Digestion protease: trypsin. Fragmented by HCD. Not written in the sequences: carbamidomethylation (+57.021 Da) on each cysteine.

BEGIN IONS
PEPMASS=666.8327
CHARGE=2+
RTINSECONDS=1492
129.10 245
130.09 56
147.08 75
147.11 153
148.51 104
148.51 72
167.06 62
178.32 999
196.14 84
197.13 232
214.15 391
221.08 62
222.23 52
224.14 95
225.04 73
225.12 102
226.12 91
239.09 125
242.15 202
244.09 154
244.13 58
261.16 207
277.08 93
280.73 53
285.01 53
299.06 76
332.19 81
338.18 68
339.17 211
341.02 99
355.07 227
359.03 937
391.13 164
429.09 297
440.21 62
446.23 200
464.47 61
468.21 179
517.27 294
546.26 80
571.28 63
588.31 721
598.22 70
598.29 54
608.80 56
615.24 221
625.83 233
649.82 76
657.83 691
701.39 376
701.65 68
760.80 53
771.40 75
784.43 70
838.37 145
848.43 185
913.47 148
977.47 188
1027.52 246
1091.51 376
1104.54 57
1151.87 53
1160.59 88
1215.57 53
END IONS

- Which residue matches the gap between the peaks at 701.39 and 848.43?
  The separation is 147.04, consistent with methionine (M) with oxidation at residue mass 147.04.

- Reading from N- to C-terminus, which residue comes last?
  Lysine (K)

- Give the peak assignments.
  y1 +K 147.11
y2 +N 261.16
y3 +A 332.19
y4 +N 446.23
y5 +A 517.27
y6 +A 588.31
y7 +I 701.39
y8 +M[+15.9949] 848.43
y9 +E 977.47
y10 +N 1091.51
y10^2 546.26
b2 +QL 242.15
y1-H2O 129.10
y1-NH3 130.09
y2-NH3 244.13
y6-NH3 571.28
y8-CH4SO 784.43
y9-CH4SO 913.47
y10-CH4SO 1027.52
b2-H2O 224.14
b2-NH3 225.12
b3-H2O 338.18
b3-NH3 339.17
b4-NH3 468.21
b5-NH3 615.24
a2 214.15
p-H2O^2 657.83
int(NE) 244.09
int(EM[+15.9949]) 277.08
int(NEM[+15.9949]) 391.13

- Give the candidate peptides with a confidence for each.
  QLNEM[+15.9949]IAANANK
Confidence: confident, 99%

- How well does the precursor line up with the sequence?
  Expected m/z 666.8325; deviation +0.4 ppm.

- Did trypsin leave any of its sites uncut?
  There are none.

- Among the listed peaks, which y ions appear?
  y1, y2, y3, y4, y5, y6, y7, y8, y9 and y10.

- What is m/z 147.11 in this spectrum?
  m/z 147.11 corresponds to y1, i.e. the last residue (K), charge 1+.